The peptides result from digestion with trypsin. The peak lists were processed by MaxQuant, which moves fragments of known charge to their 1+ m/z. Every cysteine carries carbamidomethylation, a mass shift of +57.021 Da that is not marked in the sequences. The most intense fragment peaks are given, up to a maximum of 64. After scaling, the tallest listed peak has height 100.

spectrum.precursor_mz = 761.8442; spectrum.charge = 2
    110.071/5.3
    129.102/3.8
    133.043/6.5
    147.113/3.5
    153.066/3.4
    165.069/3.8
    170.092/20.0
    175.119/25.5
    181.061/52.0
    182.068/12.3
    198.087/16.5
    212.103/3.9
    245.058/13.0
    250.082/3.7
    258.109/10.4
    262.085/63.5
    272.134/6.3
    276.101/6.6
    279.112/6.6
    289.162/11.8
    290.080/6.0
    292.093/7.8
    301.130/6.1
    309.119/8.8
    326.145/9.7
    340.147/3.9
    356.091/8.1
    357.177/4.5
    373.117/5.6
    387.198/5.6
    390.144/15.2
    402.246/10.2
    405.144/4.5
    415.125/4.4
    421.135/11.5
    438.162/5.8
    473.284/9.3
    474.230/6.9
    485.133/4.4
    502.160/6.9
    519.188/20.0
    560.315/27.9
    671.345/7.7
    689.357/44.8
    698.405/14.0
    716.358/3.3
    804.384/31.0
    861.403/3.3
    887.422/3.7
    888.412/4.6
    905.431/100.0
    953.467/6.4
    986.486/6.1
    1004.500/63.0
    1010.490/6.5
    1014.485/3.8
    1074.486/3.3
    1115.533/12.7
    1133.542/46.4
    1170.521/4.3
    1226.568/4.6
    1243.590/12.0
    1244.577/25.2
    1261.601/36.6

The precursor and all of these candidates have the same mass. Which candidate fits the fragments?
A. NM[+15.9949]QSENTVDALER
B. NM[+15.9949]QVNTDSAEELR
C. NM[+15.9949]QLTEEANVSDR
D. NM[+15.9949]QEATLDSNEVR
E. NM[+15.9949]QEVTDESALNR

Final answer: E, NM[+15.9949]QEVTDESALNR. The b and y ions that match come to 5 for A, 5 for B, 5 for C, 7 for D and 14 for E.

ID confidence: very strong, 99%
Peak labels:
175.12 y1
289.16 y2
402.25 y3
473.28 y4
560.32 y5
689.36 y6
804.38 y7
905.43 y8
1004.50 y9
1133.54 y10
1261.60 y11
262.09 b2
390.14 b3
519.19 b4
272.13 y2-NH3
671.35 y6-H2O
887.42 y8-H2O
888.41 y8-NH3
986.49 y9-H2O
1115.53 y10-H2O
1243.59 y11-H2O
1244.58 y11-NH3
198.09 b2-CH4SO
245.06 b2-NH3
326.15 b3-CH4SO
373.12 b3-NH3
502.16 b4-NH3
1170.52 b11-CH4SO
258.11 QE internal
276.10 M[+15.9949]Q internal
357.18 QEV internal
405.14 M[+15.9949]QE internal